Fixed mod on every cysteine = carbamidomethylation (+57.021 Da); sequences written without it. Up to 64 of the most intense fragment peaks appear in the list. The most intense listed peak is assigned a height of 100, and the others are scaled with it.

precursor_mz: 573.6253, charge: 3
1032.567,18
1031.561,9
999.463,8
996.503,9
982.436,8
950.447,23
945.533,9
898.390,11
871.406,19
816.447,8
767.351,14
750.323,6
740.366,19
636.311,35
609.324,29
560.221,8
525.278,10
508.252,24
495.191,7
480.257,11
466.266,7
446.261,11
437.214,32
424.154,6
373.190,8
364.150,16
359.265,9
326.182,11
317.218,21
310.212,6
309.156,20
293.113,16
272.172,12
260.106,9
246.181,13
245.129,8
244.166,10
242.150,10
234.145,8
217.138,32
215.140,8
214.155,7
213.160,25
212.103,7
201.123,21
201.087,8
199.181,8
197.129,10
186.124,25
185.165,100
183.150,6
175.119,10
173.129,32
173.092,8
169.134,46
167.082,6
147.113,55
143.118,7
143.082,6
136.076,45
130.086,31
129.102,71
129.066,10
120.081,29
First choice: IVPPNQAQMMYEAVK
Match probability: 99%
Modifications: none; Mass error: +0.5 ppm; Matched intensity: 53%; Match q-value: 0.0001; Order not shown by the fragments: I1-V2, P4-A7
Identified fragments: 185.165 -> a2, 129.102 -> y1-H2O, 147.113 -> y1, 136.076 -> imm(Y), 636.311 -> internal PPNQAQ, 437.214 -> internal PPNQ, 130.086 -> y1-NH3, 609.324 -> y5, 213.160 -> b2, 508.252 -> internal PPNQA, 317.218 -> y3, 309.156 -> internal PPN, 740.366 -> y6, 871.406 -> y7, 364.150 -> internal YEA, 246.181 -> y2, 446.261 -> y4, 999.463 -> y8, 982.436 -> y8-NH3, 495.191 -> internal MYEA, 310.212 -> b3, 424.154 -> internal MYE

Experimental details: The digesting enzyme was trypsin. The peptides were measured on Q Exactive.